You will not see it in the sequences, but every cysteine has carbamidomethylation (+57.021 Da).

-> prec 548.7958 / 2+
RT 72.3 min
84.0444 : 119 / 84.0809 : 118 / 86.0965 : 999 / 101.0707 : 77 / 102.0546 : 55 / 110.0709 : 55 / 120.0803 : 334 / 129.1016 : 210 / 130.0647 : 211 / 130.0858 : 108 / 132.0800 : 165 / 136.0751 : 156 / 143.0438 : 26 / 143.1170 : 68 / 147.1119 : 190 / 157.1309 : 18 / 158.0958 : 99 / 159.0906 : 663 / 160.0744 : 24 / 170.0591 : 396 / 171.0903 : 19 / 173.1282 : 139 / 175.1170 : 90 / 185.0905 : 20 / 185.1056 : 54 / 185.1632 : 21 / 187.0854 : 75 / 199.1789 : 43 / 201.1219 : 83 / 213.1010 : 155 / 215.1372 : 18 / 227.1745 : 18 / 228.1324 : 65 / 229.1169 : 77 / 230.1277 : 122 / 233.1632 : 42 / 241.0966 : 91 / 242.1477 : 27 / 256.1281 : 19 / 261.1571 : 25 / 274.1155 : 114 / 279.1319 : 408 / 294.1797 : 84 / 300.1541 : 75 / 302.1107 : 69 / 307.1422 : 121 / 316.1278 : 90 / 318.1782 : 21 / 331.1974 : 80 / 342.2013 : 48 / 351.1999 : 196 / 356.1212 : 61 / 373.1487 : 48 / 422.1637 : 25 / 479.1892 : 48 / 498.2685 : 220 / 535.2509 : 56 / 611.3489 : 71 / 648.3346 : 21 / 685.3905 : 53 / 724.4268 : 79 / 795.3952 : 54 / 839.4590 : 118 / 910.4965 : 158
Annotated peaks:
| m/z | ion |
|---|---|
| 147.1119 | y1 +K |
| 294.1797 | y2 +F |
| 351.1999 | y3 +G |
| 498.2685 | y4 +F |
| 611.3489 | y5 +I |
| 724.4268 | y6 +L |
| 839.4590 | y7 +D |
| 910.4965 | y8 +A |
| 373.1487 | b3 +WAD |
| 129.1016 | y1-H2O |
| 130.0858 | y1-NH3 |
| 230.1277 | a2 |
| 199.1789 | int(LI-CO) |
| 201.1219 | int(DL-CO) |
| 227.1745 | int(LI) |
| 229.1169 | int(DL) |
| 233.1632 | int(IF-CO) |
| 261.1571 | int(IF) |
| 300.1541 | int(ADL) |
| 318.1782 | int(IFG) |
| 342.2013 | int(DLI) |
| 84.0809 | Imm-K-NH3 |
| 86.0965 | Imm-L/I |
| 120.0803 | Imm-F |
| 159.0906 | Imm-W |
Peptide: WADLIFGFK (0.99)
Share of listed intensity explained: 55%
Protein match: BEACH domain-containing protein (PHATR_13399, B5Y3B8)
Residues: 226-234
Measured neutral mass: 1095.577 Da
Order not fixed by the main ion series: none

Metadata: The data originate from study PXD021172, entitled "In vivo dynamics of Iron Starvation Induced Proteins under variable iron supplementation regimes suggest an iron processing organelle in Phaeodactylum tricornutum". Sample: Phaeodactylum tricornutum. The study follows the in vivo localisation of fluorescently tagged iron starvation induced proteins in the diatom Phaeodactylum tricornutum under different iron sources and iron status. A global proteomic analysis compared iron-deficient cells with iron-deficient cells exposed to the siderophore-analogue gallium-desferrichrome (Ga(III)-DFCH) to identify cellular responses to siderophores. Sample conditions: material: cells. The proteins underwent trypsin digestion. Instrument used: Q Exactive Plus.